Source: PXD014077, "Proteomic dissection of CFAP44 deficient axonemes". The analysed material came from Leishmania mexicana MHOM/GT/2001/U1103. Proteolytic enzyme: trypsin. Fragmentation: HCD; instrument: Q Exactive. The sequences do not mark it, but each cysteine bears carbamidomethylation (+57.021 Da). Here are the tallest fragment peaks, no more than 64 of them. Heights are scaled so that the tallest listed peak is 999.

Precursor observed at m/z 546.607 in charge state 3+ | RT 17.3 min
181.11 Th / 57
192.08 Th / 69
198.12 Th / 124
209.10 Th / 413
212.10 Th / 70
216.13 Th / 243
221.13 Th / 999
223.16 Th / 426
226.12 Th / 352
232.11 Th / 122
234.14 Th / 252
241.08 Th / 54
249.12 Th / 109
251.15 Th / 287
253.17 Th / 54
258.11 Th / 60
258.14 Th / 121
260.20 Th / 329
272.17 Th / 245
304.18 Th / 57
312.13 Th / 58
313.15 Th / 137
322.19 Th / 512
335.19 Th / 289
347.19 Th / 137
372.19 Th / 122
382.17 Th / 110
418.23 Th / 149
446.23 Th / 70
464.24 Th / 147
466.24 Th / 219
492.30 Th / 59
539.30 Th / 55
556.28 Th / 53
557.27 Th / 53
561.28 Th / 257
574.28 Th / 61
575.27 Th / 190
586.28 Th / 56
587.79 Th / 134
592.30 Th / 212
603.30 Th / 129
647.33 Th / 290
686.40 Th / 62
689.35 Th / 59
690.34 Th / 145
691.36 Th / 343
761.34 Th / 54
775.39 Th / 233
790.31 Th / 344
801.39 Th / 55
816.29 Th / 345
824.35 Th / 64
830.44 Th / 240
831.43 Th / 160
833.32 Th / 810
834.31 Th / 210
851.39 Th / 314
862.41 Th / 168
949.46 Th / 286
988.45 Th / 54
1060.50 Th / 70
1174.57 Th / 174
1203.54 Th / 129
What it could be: {"LAHITNHCVQETSK": "very high, 99%"}
PTMs: only the fixed ones
Calculated mass: 1636.7991 Da
Explained intensity: 28%
Backbone bonds with an ion: 9 of 13
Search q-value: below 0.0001
Protein match: Tubulin--tyrosine ligase (LMXM_31_2930, E9B373)
Order taken from the database: L1-H3, T5-N6, S13-K14
Peak annotations: 234.14 = y2; 335.19 = y3; 464.24 = y4; 592.30 = y5; 691.36 = y6; 851.39 = y7; 988.45 = y8; 1203.54 = y10; 322.19 = b3; 1174.57 = b10; 587.79 = b10 2+; 216.13 = y2-H2O; 446.23 = y4-H2O; 574.28 = y5-H2O; 575.27 = y5-NH3; 304.18 = b3-H2O; 466.24 = int HITN